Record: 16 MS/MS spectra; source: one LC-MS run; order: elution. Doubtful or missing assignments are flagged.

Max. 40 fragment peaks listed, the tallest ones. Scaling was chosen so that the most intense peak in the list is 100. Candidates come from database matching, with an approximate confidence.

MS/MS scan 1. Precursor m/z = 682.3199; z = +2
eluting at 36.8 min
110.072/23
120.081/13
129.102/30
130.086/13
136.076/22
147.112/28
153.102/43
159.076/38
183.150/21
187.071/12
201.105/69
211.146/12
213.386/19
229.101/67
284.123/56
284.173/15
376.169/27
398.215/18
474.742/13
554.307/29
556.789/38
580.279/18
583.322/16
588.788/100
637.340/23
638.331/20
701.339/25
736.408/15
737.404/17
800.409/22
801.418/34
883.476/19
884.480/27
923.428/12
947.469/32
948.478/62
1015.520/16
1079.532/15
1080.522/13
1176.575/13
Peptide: DAPMFVM[+15.9949]GVNHK picked at isotope +2 - 99%
Fragment ions:
948.478 → y8 M+1
284.123 → b3
159.076 → a2
801.418 → y7 M+1
947.469 → y8
129.102 → y1-H2O
554.307 → y5
147.112 → y1
884.480 → y8-CH4SO M+1
376.169 → int. PMF
701.339 → y6
110.072 → Imm-H
637.340 → y6-CH4SO
800.409 → y7
883.476 → y8-CH4SO
398.215 → y3
737.404 → y7-CH4SO M+1
284.173 → y2
736.408 → y7-CH4SO
120.081 → Imm-F
130.086 → y1-NH3
187.071 → b2

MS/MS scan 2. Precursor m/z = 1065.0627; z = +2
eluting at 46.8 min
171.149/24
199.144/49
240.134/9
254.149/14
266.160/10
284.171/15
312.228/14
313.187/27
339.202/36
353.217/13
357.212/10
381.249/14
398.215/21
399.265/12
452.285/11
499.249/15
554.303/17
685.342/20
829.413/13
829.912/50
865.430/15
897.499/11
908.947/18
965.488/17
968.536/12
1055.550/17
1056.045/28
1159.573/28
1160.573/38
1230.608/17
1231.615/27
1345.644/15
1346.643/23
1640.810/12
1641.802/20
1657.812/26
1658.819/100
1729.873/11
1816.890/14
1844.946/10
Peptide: VVISAPSKDAPMFVMGVNHK picked at isotope +2 - 99%
Fragment ions:
1658.819 → y15 M+1
829.912 → y15^2+ M+1
199.144 → b2
1160.573 → y10 M+1
1056.045 → precursor-NH3^2+ M+1
1159.573 → y10
1231.615 → y11 M+1
313.187 → int. PSK
1657.812 → y15
171.149 → a2
1346.643 → y12 M+1
398.215 → y3
685.342 → y6
1230.608 → y11
1055.550 → precursor-NH3^2+
554.303 → y5
284.171 → y2
499.249 → int. PSKDA
1345.644 → y12
381.249 → b4-H2O
312.228 → b3
829.413 → y15^2+
968.536 → b10
399.265 → b4
897.499 → b9
452.285 → b5-H2O
266.160 → y2-H2O

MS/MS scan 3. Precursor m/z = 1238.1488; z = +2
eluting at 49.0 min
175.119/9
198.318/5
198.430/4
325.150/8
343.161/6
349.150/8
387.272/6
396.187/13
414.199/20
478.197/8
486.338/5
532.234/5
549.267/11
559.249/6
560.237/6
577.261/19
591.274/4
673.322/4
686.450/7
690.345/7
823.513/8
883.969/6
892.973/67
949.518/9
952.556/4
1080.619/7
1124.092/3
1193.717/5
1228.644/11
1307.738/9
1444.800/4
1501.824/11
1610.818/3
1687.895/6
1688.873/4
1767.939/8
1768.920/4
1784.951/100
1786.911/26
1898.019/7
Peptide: EVNAYIPGEGHNLQEHSIVLVR picked at isotope +1 - 99%
Fragment ions:
1784.951 → y16
892.973 → y16^2+
414.199 → b4
577.261 → b5
396.187 → b4-H2O
1501.824 → y13
1228.644 → precursor-H2O^2+
549.267 → a5
175.119 → y1
949.518 → y17^2+
1307.738 → y11
823.513 → y7
325.150 → b3-H2O
349.150 → int. NAY
1898.019 → y17
690.345 → b6
686.450 → y6
1080.619 → y9
387.272 → y3
343.161 → b3
559.249 → b5-H2O
1687.895 → y15
883.969 → y16-H2O^2+
560.237 → b5-NH3
486.338 → y4
952.556 → y8
1444.800 → y12
673.322 → b6-NH3

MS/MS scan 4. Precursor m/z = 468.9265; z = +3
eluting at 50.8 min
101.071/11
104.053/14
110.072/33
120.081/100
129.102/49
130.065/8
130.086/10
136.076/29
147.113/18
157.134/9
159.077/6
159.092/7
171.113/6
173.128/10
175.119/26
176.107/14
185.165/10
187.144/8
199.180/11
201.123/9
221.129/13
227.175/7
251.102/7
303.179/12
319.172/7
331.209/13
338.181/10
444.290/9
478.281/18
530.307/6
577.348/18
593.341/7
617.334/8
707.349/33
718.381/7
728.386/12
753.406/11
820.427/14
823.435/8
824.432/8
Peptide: NTIIIMTSNIGAR picked at isotope +1 - 80% / QGVASSGQIVFGVR - 15%
The fragments do not clearly separate these candidates.
Fragment ions for the leading candidate:
175.119 → y1
104.053 → Imm-M
303.179 → y3
617.334 → y6
718.381 → y7
530.307 → y5

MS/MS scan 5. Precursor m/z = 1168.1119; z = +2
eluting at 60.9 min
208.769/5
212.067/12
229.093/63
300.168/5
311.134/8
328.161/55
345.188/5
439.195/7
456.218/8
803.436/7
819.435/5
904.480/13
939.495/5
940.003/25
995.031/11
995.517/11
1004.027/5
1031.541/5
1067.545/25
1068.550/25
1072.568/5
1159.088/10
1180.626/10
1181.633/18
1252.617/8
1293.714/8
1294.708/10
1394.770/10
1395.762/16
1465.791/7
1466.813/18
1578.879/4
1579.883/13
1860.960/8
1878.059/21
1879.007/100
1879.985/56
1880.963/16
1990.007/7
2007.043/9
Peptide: NNVQPSDLATLIYTSGTTGRPK picked at isotope +2 - 98%
Fragment ions:
229.093 → b2
328.161 → b3
1068.550 → y10 M+1
940.003 → y18^2+ M+1
1067.545 → y10
1181.633 → y11 M+1
1395.762 → y13 M+1
1579.883 → y15 M+1
904.480 → y9
212.067 → b2-NH3
1294.708 → y12 M+1
1180.626 → y11
1394.770 → y13
311.134 → b3-NH3
456.218 → b4
1860.960 → y18-NH3
1293.714 → y12
803.436 → y8
1465.791 → y14
439.195 → b4-NH3
939.495 → y18^2+
300.168 → a3
1578.879 → y15

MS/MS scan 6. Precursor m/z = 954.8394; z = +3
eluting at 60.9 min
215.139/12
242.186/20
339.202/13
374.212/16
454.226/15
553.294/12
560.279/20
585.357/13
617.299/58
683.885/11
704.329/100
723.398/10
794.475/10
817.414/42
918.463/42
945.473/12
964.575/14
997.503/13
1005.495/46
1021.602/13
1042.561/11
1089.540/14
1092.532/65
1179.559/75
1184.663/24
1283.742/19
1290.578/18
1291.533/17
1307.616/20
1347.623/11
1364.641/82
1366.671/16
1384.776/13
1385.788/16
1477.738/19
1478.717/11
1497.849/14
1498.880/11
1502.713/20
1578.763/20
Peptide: LKPLQDVGLGYVTLGQSSSTLSGGEAQR picked at isotope +1 - 99%
Fragment ions:
704.329 → y7
1364.641 → y14
1179.559 → y12
1092.532 → y11
617.299 → y6
1005.495 → y10
918.463 → y9
817.414 → y8
1184.663 → b11
1307.616 → y13
1578.763 → y16
560.279 → y5
242.186 → b2
1283.742 → b12
1477.738 → y15
1290.578 → y13-NH3
374.212 → y3
1385.788 → b13 M+1
454.226 → int. PLQD
964.575 → b9
1497.849 → b14
1021.602 → b10
997.503 → y20-NH3^2+
1384.776 → b13
339.202 → b6-H2O^2+
215.139 → int. TL
553.294 → int. PLQDV
1347.623 → y14-NH3
683.885 → b13-H2O^2+
794.475 → b7

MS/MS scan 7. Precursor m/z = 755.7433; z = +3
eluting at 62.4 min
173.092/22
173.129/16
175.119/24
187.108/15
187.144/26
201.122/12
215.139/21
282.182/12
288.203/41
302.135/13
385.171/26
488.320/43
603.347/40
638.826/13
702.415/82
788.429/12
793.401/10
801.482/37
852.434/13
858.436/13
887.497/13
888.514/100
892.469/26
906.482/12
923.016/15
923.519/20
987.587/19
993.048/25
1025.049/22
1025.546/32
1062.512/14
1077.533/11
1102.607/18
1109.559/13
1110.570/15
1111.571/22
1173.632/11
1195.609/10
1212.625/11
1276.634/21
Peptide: LTGM[+15.9949]AFRVPTADVSVVDLTVR picked at isotope +2 - 99%
Fragment ions:
888.514 → y8
702.415 → y6
488.320 → y4
603.347 → y5
801.482 → y7
1025.546 → y19^2+ M+1
187.144 → a2
385.171 → int. PTAD
892.469 → b8
993.048 → y19-CH4SO^2+
175.119 → y1
173.092 → int. TA
1025.049 → y19^2+
215.139 → b2
1276.634 → b12
923.519 → y17^2+ M+1
987.587 → y9
1102.607 → y10
173.129 → int. TV-CO
923.016 → y17^2+
187.108 → int. VS
638.826 → b12^2+
302.135 → int. DVS
887.497 → y16^2+
201.122 → int. TV
793.401 → b7

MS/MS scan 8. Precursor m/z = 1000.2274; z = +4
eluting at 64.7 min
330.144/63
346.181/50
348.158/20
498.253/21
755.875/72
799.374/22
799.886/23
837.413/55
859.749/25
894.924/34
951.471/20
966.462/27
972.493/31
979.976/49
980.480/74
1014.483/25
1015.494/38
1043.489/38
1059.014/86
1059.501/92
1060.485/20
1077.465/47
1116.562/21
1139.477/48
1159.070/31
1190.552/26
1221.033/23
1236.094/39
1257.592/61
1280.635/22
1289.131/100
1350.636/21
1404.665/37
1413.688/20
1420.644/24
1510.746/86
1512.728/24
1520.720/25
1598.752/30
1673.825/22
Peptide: TMLMQTADGQITEPYSISAGLDYPGVGPMHSHLYTSK picked at isotope +1 - 90%
Fragment ions:
1289.131 → y24^2+
1510.746 → y14
1059.014 → y20^2+
980.480 → y18^2+ M+1
755.875 → y14^2+
330.144 → int. PYS-H2O
1257.592 → y11
837.413 → y15^2+
346.181 → b3
979.976 → y18^2+
1077.465 → b10
1015.494 → y19^2+
894.924 → y16^2+
972.493 → y8
1159.070 → y22^2+
1190.552 → b11
859.749 → y24^3+
1420.644 → b13
1280.635 → y24-NH3^2+
1673.825 → y15
498.253 → y4
951.471 → y17^2+
348.158 → int. PYS
1413.688 → y13

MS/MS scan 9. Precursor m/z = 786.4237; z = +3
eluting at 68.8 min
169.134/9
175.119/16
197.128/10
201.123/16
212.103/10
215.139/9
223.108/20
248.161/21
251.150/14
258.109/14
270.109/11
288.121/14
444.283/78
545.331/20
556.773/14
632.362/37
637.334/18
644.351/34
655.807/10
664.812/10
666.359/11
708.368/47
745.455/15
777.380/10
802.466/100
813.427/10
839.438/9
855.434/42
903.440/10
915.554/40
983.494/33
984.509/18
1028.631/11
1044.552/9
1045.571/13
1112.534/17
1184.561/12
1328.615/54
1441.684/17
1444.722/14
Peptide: HLLGTDAFQETDIIGISTPVTK picked at isotope +1 - 99%
Fragment ions:
802.466 → y8
444.283 → y4
1328.615 → b12
708.368 → b7
855.434 → b8
915.554 → y9
632.362 → y6
983.494 → b9
248.161 → y2
545.331 → y5
637.334 → b6
1112.534 → b10
1441.684 → b13
201.123 → int. IS
745.455 → y7
556.773 → b10^2+
258.109 → int. QE
251.150 → b2
288.121 → int. TDA
270.109 → int. TDA-H2O
1028.631 → y10
197.128 → int. PV
664.812 → b12^2+
655.807 → b12-H2O^2+
169.134 → int. PV-CO
1044.552 → y20-H2O^2+

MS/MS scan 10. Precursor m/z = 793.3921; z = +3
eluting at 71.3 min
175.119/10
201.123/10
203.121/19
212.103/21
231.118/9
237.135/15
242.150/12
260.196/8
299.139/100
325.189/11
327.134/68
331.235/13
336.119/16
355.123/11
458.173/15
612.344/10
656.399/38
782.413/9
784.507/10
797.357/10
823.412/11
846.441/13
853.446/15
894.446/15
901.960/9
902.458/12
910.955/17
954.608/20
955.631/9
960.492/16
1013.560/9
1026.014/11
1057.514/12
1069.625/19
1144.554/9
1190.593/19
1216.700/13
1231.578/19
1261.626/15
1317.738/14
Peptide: YYMVEQDMTFDGLKPLDAIK picked at isotope +1 - 99%
Fragment ions:
299.139 → a2
327.134 → b2
656.399 → y6
954.608 → y9
203.121 → int. MV-CO
1069.625 → y10
910.955 → y16^2+
960.492 → y17^2+
458.173 → b3
1317.738 → y12
331.235 → y3
846.441 → y15^2+
1216.700 → y11
902.458 → y16-NH3^2+
1026.014 → y18^2+
784.507 → y7
231.118 → int. MV
901.960 → y16-H2O^2+
782.413 → y14^2+
260.196 → y2

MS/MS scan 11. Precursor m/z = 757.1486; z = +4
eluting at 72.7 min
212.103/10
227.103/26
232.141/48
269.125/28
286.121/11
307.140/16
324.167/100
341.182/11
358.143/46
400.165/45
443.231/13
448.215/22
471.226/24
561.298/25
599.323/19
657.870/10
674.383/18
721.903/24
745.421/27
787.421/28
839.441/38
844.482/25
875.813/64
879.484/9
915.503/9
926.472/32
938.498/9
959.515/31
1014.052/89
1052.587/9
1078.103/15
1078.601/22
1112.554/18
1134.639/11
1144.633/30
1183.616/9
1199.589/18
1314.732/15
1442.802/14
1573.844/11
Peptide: GGPGMPEMLKPTAAIMGAGLGKDVALITDGR picked at isotope +1 - 99%
Fragment ions:
1014.052 → y21^2+
875.813 → y26^3+
232.141 → y2
358.143 → int. MPE
400.165 → b5
959.515 → y9
1144.633 → y11
269.125 → b4
787.421 → y16^2+
745.421 → y7
227.103 → int. PE
844.482 → y8
561.298 → y5
471.226 → int. PEML
721.903 → y15^2+
1078.601 → y22^2+ M+1
448.215 → y4
599.323 → int. PEMLK
674.383 → y6
1314.732 → y13
1078.103 → y22^2+
1442.802 → y15
286.121 → int. PGM
341.182 → int. PTAA
1573.844 → y16
1134.639 → y23^2+
657.870 → y13^2+
212.103 → b3
938.498 → y28^3+
879.484 → y18^2+

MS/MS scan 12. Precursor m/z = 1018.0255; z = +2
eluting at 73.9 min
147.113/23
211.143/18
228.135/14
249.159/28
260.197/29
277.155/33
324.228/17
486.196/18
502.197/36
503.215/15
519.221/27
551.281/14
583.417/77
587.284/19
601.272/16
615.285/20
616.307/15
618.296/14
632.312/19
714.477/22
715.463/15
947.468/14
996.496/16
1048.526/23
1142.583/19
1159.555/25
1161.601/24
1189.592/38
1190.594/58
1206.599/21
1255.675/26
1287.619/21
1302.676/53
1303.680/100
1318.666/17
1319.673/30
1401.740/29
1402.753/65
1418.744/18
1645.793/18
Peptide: LSGM[+15.9949]NLVINDMDMPLIIK picked at isotope +2 - 85%
Fragment ions:
1303.680 → y11 M+1
583.417 → y5
1402.753 → y12 M+1
1190.594 → y10 M+1
1302.676 → y11
1189.592 → y10
502.197 → b5-NH3
260.197 → y2
1401.740 → y12
519.221 → b5
147.113 → y1
615.285 → b6-NH3
632.312 → b6
324.228 → int. PLI

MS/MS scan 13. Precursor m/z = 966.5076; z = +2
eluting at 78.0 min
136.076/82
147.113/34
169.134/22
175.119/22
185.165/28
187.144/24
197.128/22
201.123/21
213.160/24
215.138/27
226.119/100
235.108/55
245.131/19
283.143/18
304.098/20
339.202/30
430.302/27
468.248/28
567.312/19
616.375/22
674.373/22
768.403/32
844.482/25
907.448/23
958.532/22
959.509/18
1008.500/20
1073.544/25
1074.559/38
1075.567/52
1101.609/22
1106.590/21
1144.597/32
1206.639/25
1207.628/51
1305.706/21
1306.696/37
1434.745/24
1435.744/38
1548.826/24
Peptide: GTPQIEVTFDIDAN[+0.9840]GIIK - 95%
Fragment ions:
1207.628 → y11
1435.744 → y13
1306.696 → y12
147.113 → y1
339.202 → int. PQI
468.248 → int. PQIE
430.302 → y4
844.482 → y8
1548.826 → y14
616.375 → y6
1106.590 → y10
959.509 → y9

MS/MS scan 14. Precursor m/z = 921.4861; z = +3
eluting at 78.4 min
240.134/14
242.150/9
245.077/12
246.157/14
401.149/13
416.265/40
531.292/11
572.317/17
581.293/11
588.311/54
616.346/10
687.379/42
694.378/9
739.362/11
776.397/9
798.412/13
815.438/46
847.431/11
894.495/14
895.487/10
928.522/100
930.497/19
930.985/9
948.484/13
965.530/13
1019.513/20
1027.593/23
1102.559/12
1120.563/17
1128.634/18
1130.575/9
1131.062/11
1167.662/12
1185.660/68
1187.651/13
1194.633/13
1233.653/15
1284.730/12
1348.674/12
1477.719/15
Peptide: KQLSGFDATATLDEVGTVLQVGDGIAR picked at isotope +1 - 99%
Fragment ions:
928.522 → y9
1185.660 → y12
588.311 → y6
815.438 → y8
687.379 → y7
416.265 → y4
1027.593 → y10
1019.513 → b10
1128.634 → y11
1120.563 → b11
1233.653 → b12
1477.719 → b14
246.157 → y2
240.134 → b2-NH3
948.484 → b9
798.412 → y8-NH3
1102.559 → b11-H2O
1284.730 → y13
245.077 → int. DE
1348.674 → b13
847.431 → b8
739.362 → b14^2+
531.292 → y5
776.397 → b7
242.150 → int. QL

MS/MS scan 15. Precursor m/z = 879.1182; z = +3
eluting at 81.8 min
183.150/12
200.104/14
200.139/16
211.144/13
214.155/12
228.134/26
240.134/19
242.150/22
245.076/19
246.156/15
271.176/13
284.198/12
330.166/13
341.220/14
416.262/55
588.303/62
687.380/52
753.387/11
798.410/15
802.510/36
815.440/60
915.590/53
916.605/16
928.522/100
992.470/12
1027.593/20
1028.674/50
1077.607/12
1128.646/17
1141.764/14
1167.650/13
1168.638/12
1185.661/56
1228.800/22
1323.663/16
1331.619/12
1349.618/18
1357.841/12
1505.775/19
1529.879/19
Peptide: QLSGFDATATLDEVGTVLQVGDGIAR picked at isotope +2 - 90%
Fragment ions:
928.522 → y9
815.440 → y8
1185.661 → y12
416.262 → y4
687.380 → y7
228.134 → int. QV
242.150 → b2
1027.593 → y10
245.076 → int. DE
1349.618 → b13
1128.646 → y11
200.139 → int. QV-CO
798.410 → y8-NH3
246.156 → y2
341.220 → int. VLQ
330.166 → int. TLD
1167.650 → y12-H2O
214.155 → a2
1168.638 → y12-NH3
1331.619 → b13-H2O
992.470 → b10

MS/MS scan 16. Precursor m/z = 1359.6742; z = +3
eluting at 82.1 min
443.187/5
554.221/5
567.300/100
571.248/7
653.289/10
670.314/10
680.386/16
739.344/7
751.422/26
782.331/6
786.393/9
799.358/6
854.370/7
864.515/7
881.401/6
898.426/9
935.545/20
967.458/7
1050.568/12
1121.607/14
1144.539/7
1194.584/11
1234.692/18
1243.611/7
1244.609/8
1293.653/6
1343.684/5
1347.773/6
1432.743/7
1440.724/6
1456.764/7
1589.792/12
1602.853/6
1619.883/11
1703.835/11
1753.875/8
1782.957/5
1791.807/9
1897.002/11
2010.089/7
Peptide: ANAADQVEVYNDYSVEQGIINYGNTILADAIAIPTHGR picked at isotope +1 - 85%
Fragment ions:
567.300 → y5
751.422 → y7
935.545 → y9
1234.692 → y12
680.386 → y6
1121.607 → y11
1050.568 → y10
1589.792 → y29^2+
1619.883 → y16
1703.835 → y31^2+
1897.002 → y18
670.314 → b7
653.289 → b7-NH3
898.426 → b9
864.515 → y8
2010.089 → y19
571.248 → b6
799.358 → b8
1602.853 → y16-NH3
881.401 → b9-NH3
782.331 → b8-NH3
1347.773 → y13
1782.957 → y17
554.221 → b6-NH3
443.187 → b5

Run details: The sample under study is from Maribacter sp. MAR_2009_72. Cells pelleted, bead-beating lysis, short SDS-PAGE run, in-gel trypsin digestion, C18 desalting; EASY-nLC 1200 with self-packed C18 column, 85 min gradient, Q Exactive HF data-dependent top 15 acquisition, label-free quantification. The sample: strain: MAR_2009_72 (DSM 29384); material: cells; medium: HaHa_100V with 0.3 g/L casamino acids; treatment: galactose; dose: 2 g/L; time: harvest at OD600 0.25. The sample was digested using trypsin. Instrument: Q Exactive HF; fragmentation: HCD.